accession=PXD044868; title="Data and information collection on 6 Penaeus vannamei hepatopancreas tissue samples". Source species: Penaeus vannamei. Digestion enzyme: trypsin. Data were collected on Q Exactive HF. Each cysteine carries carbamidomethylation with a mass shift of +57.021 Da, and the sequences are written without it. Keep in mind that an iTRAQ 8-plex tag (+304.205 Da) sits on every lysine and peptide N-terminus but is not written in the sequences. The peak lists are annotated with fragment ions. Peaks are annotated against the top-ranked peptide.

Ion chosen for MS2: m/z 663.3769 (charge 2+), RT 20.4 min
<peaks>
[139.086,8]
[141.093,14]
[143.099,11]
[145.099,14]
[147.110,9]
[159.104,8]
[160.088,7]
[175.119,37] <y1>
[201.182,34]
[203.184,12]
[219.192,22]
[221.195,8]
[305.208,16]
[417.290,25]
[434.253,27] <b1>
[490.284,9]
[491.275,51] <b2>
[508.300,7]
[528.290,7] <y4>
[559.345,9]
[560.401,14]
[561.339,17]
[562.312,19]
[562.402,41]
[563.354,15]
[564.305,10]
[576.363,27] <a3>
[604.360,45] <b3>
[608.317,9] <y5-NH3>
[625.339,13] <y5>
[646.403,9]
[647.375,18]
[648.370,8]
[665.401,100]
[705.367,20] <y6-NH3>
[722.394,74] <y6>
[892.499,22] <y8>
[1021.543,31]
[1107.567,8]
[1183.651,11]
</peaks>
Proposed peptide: EGIPPPQQR (0.99)
Calculated monoisotopic mass: 1324.7406 Da
Precursor mass error: -1.0 ppm
Bonds covered: 6 of 8
Species: Penaeus vannamei
Order taken from the database: P6-Q8